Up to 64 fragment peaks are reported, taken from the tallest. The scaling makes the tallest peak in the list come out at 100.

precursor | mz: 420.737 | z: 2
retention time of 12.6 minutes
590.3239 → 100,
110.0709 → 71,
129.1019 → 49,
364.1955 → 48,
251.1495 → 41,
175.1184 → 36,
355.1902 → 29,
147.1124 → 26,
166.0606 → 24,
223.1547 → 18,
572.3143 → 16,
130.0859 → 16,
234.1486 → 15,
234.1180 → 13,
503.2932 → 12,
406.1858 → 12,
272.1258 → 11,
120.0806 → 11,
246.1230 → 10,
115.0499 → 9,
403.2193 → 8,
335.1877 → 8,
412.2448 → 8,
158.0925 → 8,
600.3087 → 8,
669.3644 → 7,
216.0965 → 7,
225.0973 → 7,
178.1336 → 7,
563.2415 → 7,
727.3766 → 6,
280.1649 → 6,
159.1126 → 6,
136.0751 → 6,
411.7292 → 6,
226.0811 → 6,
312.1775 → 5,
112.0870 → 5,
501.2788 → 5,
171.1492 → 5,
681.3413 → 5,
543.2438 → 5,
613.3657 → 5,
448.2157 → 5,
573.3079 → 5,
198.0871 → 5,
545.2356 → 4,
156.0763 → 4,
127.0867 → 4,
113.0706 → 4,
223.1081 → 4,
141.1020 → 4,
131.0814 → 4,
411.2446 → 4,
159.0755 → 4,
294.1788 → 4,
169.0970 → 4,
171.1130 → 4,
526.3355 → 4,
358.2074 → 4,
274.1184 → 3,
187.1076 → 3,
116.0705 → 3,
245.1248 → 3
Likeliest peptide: LHSQLSR - strong, 90%
PTMs: none
Formula: C35H61N13O11
Share of listed intensity explained: 53%
Cleavages seen: 4 of 6
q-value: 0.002
Peak identities: y1 = 175.1184, y4 = 503.2932, y5 = 590.3239, y6 = 727.3766, y6++ = 364.1955, b2 = 251.1495, y1-NH3 = 158.0925, y2-NH3 = 245.1248, y3-NH3 = 358.2074, y5-H2O = 572.3143, y6-H2O++ = 355.1902, a2 = 223.1547, precursor-H2O++ = 411.7292, internal-SQ-H2O = 198.0871, internal-SQ = 216.0965, internal-HS = 225.0973, imm. H = 110.0709, imm. R-NH3 = 112.0870

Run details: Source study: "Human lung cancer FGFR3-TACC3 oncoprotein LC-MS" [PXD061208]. This one is from Homo sapiens. Conditions of this sample: strain: A549; material: cell lysate immunoprecipitate; genotype: FGFR3 overexpression; extract: anti-FLAG immunoprecipitation. The proteins had been digested by trypsin. Note that the data were acquired on Orbitrap Exploris 480 with HCD fragmentation.